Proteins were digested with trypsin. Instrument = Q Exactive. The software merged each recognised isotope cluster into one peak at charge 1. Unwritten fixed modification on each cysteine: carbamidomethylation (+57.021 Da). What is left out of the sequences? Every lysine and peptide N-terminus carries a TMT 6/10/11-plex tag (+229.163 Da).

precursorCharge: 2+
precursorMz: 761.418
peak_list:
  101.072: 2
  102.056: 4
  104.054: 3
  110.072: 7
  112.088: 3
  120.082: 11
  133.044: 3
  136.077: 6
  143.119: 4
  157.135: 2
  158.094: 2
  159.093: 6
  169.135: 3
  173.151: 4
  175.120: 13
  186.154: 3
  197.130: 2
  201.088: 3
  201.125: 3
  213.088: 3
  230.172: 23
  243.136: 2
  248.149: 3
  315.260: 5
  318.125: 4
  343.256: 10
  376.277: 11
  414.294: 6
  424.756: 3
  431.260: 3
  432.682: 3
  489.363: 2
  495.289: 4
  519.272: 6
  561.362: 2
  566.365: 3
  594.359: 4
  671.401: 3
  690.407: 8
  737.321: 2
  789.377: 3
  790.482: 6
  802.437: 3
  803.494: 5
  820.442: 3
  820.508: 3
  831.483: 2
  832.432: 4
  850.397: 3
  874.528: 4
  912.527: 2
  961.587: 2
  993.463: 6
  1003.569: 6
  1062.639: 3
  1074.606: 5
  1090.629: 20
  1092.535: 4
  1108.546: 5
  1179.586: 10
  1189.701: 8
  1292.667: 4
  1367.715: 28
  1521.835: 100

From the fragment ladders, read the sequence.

The precursor ion (m/z 761.418, charge 2+) has a neutral mass of 1520.821 Da.

The y-ion series, read from the C-terminus, with a start of 19.018 (water plus a proton):
y1 175.120: +156.102 = R
y 519.272: +344.152 = unidentified residues
y 832.432: +313.160 = unidentified residues
y 1108.546: +276.114 = a gap that could be E + F
y 1179.586: +71.040 = A
Difference between MH+ and the last y ion: 342.24 = L/I with the terminal +229.16

b series, reading in from the N-terminus, initial value a proton (1.007):
b1 343.256: +342.249 = L/I with the terminal +229.16
b2 414.294: +71.038 = A
b3 561.362: +147.068 = F
b4 690.407: +129.045 = E
b5 803.494: +113.087 = L/I
b6 874.528: +71.034 = A
b7 1003.569: +129.041 = E
b8 1074.606: +71.037 = A
Between the last b ion and the whole peptide (MH+ - H2O): 429.21 = unidentified residues

Given the precursor mass, the b ion at 1074.606 and the y ion at 175.120 break bonds that are 273.11 apart: a gap that could be C(+57.02) + L/I, or S + W

These steps get as far as LAFELAEA[273.11 Da]R, leaving the gaps open. Leu and Ile weigh the same, so both are written L.

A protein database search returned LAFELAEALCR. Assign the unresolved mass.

Gap 273.11 -> LC(cam) (273.115)
Whole peptide: calculated 1520.822 Da, measured 1520.821.

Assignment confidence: confident, 99%
Matched peaks:
1521.835: p
230.172: cleaved tag
175.120: y1
120.082: Imm-F
343.256: b1
1179.586: y10
690.407: b4
519.272: y4
1003.569: b7
414.294: b2
1074.606: b8
803.494: b5
315.260: a1
1108.546: y9
318.125: y2-NH3
102.056: Imm-E
874.528: b6
832.432: y7
112.088: Imm-R-NH3
133.044: Imm-C(cam)
561.362: b3
158.094: y1-NH3